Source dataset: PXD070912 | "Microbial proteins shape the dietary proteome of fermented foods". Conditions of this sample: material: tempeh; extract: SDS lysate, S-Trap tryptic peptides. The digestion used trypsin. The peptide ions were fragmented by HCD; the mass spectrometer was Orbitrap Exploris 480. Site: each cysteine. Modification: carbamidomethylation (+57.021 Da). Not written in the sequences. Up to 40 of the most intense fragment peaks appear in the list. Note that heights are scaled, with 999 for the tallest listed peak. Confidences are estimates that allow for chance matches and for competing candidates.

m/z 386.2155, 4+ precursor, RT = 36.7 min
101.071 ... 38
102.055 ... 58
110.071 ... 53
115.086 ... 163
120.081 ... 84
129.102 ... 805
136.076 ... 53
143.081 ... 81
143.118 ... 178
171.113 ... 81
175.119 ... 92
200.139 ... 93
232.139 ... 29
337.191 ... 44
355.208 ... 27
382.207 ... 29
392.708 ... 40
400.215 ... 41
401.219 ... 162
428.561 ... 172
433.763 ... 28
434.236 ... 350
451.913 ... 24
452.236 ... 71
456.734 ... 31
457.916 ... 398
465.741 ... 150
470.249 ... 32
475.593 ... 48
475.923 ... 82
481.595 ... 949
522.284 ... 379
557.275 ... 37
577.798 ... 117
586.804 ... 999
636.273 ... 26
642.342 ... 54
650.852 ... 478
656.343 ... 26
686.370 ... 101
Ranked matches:
* VAAKELEQVNRER - very high
Molecular formula: C64H112N22O22; Neutral mass: 1540.833 Da; Order taken from the database: V9-E12
Explained peaks: 101.071 Q immonium; 102.055 E immonium; 115.086 int(AA-CO); 143.081 int(AA); 143.118 a2; 171.113 b2; 175.119 y1; 200.139 int(AK); 337.191 y5^2; 392.708 y6-NH3^2; 401.219 y6^2; 434.236 y10^3; 456.734 y7-H2O^2; 457.916 y11^3; 465.741 y7^2; 481.595 y12^3; 522.284 y8^2; 557.275 y4-NH3; 577.798 y9-H2O^2; 586.804 y9^2; 642.342 y10-NH3^2; 650.852 y10^2; 656.343 y5-NH3; 686.370 y11^2